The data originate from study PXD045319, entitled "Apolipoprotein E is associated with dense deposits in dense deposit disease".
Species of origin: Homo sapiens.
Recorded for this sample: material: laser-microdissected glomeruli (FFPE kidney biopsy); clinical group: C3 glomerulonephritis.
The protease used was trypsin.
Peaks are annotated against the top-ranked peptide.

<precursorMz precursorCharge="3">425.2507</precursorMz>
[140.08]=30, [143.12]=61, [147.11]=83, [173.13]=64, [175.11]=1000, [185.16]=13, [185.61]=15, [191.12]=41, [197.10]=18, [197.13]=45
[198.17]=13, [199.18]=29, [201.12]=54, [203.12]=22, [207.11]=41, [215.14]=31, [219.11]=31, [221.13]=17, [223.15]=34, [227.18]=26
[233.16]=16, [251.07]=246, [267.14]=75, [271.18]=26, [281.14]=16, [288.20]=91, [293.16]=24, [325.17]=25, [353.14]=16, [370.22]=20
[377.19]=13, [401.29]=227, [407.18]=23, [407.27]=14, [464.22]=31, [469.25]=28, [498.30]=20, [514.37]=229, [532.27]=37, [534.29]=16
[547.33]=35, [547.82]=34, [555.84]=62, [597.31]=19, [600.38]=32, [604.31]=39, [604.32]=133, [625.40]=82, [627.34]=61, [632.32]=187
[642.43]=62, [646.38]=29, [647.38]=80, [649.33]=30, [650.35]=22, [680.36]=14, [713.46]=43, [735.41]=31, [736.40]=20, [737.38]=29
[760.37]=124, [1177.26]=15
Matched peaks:
* 271.18 = y2-NH3
* 281.14 = b5^2+
* 288.20 = y2
* 377.19 = b3
* 401.29 = y3
* 464.22 = b4
* 514.37 = y4
* 547.33 = y10-NH3^2+
* 555.84 = y10^2+
* 625.40 = y5-NH3
* 642.43 = y5
* 713.46 = y6
* 760.37 = b7
Leading candidate: YGRSPAQILLR
Match probability: 0.99
Mods: none
Formula: C57H96N18O15
Calculated mass: 1272.7303 Da
Precursor error: +0.0 ppm
Backbone bonds with an ion: 8 of 10
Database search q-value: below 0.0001
Observed mass: 1272.730 Da
Residues whose order the peaks leave open: G2-R3, L10-R11